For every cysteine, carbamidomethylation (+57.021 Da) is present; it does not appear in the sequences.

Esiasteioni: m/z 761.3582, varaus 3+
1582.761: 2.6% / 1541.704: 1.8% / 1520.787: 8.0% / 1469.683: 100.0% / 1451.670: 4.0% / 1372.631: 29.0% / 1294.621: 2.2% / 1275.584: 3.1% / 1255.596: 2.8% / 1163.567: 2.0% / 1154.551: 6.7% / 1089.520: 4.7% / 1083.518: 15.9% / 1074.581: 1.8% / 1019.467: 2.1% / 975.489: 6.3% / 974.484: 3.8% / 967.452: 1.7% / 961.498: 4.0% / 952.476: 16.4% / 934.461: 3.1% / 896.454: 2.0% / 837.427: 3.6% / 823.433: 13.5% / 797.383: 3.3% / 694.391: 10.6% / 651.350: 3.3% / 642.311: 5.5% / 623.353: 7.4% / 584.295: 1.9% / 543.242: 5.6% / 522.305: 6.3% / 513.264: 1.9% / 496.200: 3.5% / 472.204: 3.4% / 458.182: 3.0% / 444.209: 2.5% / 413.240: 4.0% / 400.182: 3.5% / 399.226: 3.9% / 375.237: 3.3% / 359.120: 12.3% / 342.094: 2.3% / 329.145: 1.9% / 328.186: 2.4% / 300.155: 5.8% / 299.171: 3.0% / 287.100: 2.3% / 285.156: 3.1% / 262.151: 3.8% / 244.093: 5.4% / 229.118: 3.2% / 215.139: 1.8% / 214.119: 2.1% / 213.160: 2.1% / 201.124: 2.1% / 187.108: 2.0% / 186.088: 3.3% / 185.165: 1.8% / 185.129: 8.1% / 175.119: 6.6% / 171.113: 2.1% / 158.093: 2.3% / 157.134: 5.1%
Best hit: DQDIAVVGGGDTAMEEATFLSR 99%
Modifications: none | Elemental formula: C95H152N26O37S | Monoisotopic mass: 2281.0532 Da | Cleavages seen: 17 of 21
Explained peaks:
- y(1)+, 175.119
- y(2)+, 262.151
- y(3)+, 375.237
- y(4)+, 522.305
- y(5)+, 623.353
- y(6)+, 694.391
- y(7)+, 823.433
- y(8)+, 952.476
- y(9)+, 1083.518
- y(10)+, 1154.551
- y(11)+, 1255.596
- y(15)+, 1541.704
- b(2)+, 244.093
- b(3)+, 359.120
- b(4)+, 472.204
- b(5)+, 543.242
- b(6)+, 642.311
- y(1)-NH3+, 158.093
- y(8)-H2O+, 934.461
- b(3)-NH3+, 342.094
- a(4)+, 444.209
- int VGG, 214.119
- int GGGD, 287.100
- int DIA, 300.155
- int DIAV, 399.226

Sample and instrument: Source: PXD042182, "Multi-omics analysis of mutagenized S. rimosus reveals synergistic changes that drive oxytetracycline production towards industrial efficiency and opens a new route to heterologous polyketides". Sample: Streptomyces rimosus subsp. rimosus. The sample: material: cells. Proteins were subjected to digestion with trypsin. Instrument | Q Exactive HF. Fragments with a clear isotope pattern were recalculated as singly charged ions.